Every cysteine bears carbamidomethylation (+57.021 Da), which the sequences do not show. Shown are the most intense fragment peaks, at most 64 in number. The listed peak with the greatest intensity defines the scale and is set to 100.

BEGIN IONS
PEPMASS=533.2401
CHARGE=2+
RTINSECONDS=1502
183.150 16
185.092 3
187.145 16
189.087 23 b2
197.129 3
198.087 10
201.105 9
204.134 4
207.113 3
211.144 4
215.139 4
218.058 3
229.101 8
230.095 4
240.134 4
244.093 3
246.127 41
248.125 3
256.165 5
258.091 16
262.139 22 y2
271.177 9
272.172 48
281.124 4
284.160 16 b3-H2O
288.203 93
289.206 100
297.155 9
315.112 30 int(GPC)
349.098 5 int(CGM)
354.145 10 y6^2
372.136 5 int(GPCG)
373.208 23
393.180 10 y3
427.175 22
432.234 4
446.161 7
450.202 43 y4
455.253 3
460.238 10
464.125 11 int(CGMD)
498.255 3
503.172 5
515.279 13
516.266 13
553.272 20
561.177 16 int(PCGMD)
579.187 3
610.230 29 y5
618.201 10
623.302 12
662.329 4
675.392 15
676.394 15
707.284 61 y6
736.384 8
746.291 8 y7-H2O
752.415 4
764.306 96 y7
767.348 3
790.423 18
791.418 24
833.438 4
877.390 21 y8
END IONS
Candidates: {"STLGPCGMDK": "99%"}
Calculated monoisotopic mass: 1064.4631 Da | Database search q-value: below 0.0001 | Neutral mass: 1064.466 Da

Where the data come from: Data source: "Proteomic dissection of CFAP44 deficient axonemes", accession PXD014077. The origin of the sample is Leishmania mexicana MHOM/GT/2001/U1103. The study asks how loss of the axonemal protein CFAP44 changes the protein composition of the Leishmania mexicana flagellar axoneme. Flagellar skeletons were purified from CFAP44 knockout promastigotes and the parental Cas9 T7 line and compared by label-free quantitative proteomics. Sample details: strain: MHOM/GT/2001/U1103 Cas9 T7; material: flagellar skeletons (axonemes) of promastigotes; genotype: parental (Cas9 T7); extract: detergent- and salt-insoluble flagellar skeleton fraction. The peptides result from digestion with trypsin. Data were collected with HCD fragmentation on Q Exactive.